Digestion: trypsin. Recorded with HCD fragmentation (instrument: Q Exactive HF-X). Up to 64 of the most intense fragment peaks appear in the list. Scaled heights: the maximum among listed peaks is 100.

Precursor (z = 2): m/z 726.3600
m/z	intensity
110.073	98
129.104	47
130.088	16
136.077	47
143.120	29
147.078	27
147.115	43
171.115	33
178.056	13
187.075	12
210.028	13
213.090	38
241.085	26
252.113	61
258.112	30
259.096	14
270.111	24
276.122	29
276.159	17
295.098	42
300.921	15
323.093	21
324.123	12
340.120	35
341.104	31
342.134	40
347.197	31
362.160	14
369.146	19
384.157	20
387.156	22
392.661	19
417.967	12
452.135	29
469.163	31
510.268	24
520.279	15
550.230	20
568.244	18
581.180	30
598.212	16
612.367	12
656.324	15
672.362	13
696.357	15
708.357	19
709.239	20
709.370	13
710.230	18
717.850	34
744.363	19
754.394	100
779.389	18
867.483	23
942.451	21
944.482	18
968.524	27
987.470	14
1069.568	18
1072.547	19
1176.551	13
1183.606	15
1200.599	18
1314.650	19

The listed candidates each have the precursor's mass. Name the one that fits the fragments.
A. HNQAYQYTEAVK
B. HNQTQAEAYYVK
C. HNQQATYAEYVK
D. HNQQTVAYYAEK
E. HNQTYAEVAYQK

D.

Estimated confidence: almost certain
Identified fragments: imm H at 110.073, y1-18 at 129.104, y1-17 at 130.088, imm Y at 136.077, y1 at 147.115, b2 at 252.113, y2 at 276.159, y3 at 347.197, b3-18 at 362.160, y4 at 510.268, b6 at 708.357, parent-17^2 at 717.850, y6 at 744.363, b7 at 779.389, b8 at 942.451, y8 at 944.482, y9 at 1072.547, b10 at 1176.551, y10 at 1200.599, y11 at 1314.650